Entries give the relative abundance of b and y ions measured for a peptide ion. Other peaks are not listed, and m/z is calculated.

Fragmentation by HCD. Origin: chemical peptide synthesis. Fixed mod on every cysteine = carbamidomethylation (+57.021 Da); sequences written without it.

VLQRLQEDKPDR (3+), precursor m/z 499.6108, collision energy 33
-----
175.1190 <28.0> y1
194.1030 <2.0> y3++
213.1598 <11.0> b2
249.1634 <2.0> b4++
258.1505 <6.0> y4++
290.1459 <1.0> y2
315.6639 <7.0> y5++
387.1987 <39.0> y3
497.3195 <3.0> b4
500.7565 <1.0> y8++
515.2936 <31.0> y4
578.8071 <9.0> y9++
610.4035 <3.0> b5
630.3206 <8.0> y5
642.8364 <100.0> y10++
661.8568 <2.0> b11++
699.3784 <79.0> y11++
738.4621 <4.0> b6
759.3632 <6.0> y6
867.5047 <4.0> b7
887.4218 <2.0> y7
982.5316 <7.0> b8
1000.5058 <1.0> y8
-----

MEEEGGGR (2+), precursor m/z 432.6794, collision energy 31
-----
175.1190 <16.0> y1
261.0904 <30.0> b2
289.1619 <5.0> y3
346.1833 <33.0> y4
475.2259 <30.0> y5
604.2686 <100.0> y6
733.3111 <55.0> y7
-----

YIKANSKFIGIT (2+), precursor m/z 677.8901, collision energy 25
-----
120.0655 <5.7> y1
233.1496 <5.7> y2
277.1547 <22.9> b2
290.1711 <5.7> y3
403.2551 <5.7> y4
405.2496 <8.6> b3
476.2867 <17.1> b4
476.7662 <5.7> b8++
533.3082 <22.9> b9++
539.8164 <100.0> y10++
550.3235 <2.9> y5
561.8190 <22.9> b10++
590.3297 <8.6> b5
596.3585 <14.3> y11++
618.3610 <100.0> b11++
765.4505 <8.6> y7
805.4567 <11.4> b7
879.4935 <17.1> y8
950.5306 <42.8> y9
952.5251 <8.6> b8
1065.6091 <22.9> b9
1078.6255 <37.1> y10
1122.6306 <17.1> b10
1235.7147 <5.7> b11
-----

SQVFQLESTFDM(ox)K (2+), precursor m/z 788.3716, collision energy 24
-----
147.1128 <4.0> y1
216.0979 <100.0> b2
294.1482 <14.0> y2
315.1663 <63.0> b3
409.1751 <11.0> y3
462.2347 <12.0> b4
556.2436 <11.0> y4
557.7579 <2.0> y9++
590.2933 <9.0> b5
631.2921 <5.0> y10++
657.2913 <9.0> y5
680.8263 <5.0> y11++
703.3774 <12.0> b6
744.3232 <28.0> y6
832.4199 <6.0> b7
873.3658 <36.0> y7
919.4520 <2.0> b8
986.4500 <37.0> y8
1114.5085 <26.0> y9
1261.5769 <50.0> y10
1282.5950 <1.0> b11
1360.6454 <23.0> y11
-----

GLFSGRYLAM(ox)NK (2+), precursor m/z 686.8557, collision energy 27
-----
147.1128 <39.0> y1
171.1128 <26.0> b2
261.1557 <90.0> y2
318.1812 <23.0> b3
408.1911 <42.0> y3
479.2282 <57.0> y4
528.2687 <32.0> y9++
556.7815 <13.0> b10++
601.8030 <100.0> y10++
613.8030 <10.0> b11++
618.3358 <24.0> b6
658.3450 <31.0> y11++
755.3756 <16.0> y6
781.3992 <21.0> b7
894.4832 <88.0> b8
965.5203 <87.0> b9
968.4982 <19.0> y8
1055.5303 <39.0> y9
1112.5558 <78.0> b10
1202.5986 <25.0> y10
1226.5986 <45.0> b11
-----